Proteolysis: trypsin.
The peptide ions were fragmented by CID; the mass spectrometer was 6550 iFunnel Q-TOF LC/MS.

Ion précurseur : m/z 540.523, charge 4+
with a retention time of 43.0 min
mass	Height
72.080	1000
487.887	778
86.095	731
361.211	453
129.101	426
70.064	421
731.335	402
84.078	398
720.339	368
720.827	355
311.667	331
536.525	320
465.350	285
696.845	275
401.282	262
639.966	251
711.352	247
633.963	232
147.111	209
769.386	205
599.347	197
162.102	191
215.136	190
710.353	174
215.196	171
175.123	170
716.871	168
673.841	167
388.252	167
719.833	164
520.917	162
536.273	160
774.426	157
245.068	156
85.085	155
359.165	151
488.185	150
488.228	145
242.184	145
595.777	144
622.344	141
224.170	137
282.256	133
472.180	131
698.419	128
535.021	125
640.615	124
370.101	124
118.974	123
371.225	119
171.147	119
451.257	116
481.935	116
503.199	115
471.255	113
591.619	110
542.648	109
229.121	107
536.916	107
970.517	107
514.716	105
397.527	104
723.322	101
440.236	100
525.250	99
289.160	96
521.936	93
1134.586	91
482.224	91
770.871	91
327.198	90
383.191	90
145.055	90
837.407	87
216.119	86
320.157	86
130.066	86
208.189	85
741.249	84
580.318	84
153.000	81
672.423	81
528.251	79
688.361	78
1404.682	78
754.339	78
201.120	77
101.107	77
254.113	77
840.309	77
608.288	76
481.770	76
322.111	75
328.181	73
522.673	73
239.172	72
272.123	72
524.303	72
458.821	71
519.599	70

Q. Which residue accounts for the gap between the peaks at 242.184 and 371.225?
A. The match is glutamate (E): gap 129.041, residue mass 129.043.

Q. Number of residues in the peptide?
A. 19 amino acid residues.

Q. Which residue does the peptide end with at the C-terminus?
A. The residue is arginine (R).

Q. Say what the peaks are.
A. y2 289.160, y5 622.344, y6++ 361.211, y10++ 595.777, y10+++ 397.527, y13++ 731.335, y13+++ 487.887, y14+++ 520.917, y15++ 837.407, y17+++ 639.966, b2 242.184, b3 371.225, b5 599.347, b6 698.419, b13++ 719.833, a1 101.107, p-NH3++++ 536.273, int(PSS-H2O) 254.113, int(PSS) 272.123, P immonium 70.064, V immonium 72.080, L/I immonium 86.095, p-NH3++++ 13C 536.525

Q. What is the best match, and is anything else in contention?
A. KLEDIVPSSHNCDVPHVNR (99%)

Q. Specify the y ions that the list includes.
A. y2, y5, y6, y10, y13, y14, y15 and y17.

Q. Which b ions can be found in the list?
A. b2, b3, b5, b6 and b13.

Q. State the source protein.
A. Eukaryotic translation initiation factor 5A (L484_009916, W9QBW6, Morus notabilis), residues 70 to 88; number of other genes with the same peptide: 2.

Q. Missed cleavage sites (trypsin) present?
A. Uncut after K1; total 1.